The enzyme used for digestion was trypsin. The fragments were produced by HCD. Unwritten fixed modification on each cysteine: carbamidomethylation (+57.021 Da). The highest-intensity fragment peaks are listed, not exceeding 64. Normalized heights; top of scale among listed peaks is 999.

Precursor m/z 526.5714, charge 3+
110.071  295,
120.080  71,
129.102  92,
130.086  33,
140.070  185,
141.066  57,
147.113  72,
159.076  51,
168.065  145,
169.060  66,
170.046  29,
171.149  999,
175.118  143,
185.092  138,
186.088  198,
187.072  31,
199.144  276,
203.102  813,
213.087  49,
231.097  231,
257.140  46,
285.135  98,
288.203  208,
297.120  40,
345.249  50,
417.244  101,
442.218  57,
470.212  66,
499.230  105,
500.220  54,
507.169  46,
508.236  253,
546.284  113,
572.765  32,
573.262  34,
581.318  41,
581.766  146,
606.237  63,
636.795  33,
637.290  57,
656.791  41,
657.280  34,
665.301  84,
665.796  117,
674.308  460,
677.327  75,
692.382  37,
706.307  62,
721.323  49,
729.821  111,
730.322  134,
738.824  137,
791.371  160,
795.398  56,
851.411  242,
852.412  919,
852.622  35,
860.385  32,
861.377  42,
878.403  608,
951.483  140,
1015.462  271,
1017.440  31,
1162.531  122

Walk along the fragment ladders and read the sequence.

Precursor: m/z 526.5714; charge: 3+; neutral mass: 1576.692 Da.

y ions in order from the C-terminus, measured from water plus a proton (19.018):
y1 175.118: +156.100 = R
y2 288.203: +113.085 = L/I
y3 417.244: +129.041 = E
y4 546.284: +129.040 = E
y5 677.327: +131.043 = M
y6 791.371: +114.044 = N
y7 878.403: +87.032 = S
y8 1015.462: +137.059 = H
y9 1162.531: +147.069 = F
From: last y ion; to: whole peptide (MH+); difference: 415.17 = an unresolved gap

What the steps support is (415.17 Da)FHSNMEELR; they leave the rest open. Each L may be isoleucine.

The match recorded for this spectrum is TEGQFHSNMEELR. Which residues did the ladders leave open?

TEGQ weighs 415.170, for the gap of 415.17.
The peptide's calculated mass is 1576.694 Da.

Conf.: confident
Interpreted peaks: imm(H) at 110.071 | imm(F) at 120.080 | EG-CO internal at 159.076 | EG-H2O internal at 169.060 | y1 at 175.118 | GQ internal at 186.088 | EG internal at 187.072 | a2 at 203.102 | b2-H2O at 213.087 | b2 at 231.097 | FH-CO internal at 257.140 | FH internal at 285.135 | y2 at 288.203 | y3 at 417.244 | GQFH internal at 470.212 | y8-H2O 2+ at 499.230 | QFHS internal at 500.220 | y8 2+ at 508.236 | y4 at 546.284 | y9-H2O 2+ at 572.765 | y9-NH3 2+ at 573.262 | y9 2+ at 581.766 | y10-H2O 2+ at 636.795 | y10-NH3 2+ at 637.290 | y11-H2O 2+ at 665.301 | y11-NH3 2+ at 665.796 | y11 2+ at 674.308 | y5 at 677.327 | y12-H2O 2+ at 729.821 | y12-NH3 2+ at 730.322 | y12 2+ at 738.824 | y6 at 791.371 | y7-H2O at 860.385 | y7-NH3 at 861.377 | y7 at 878.403 | y8 at 1015.462 | y9 at 1162.531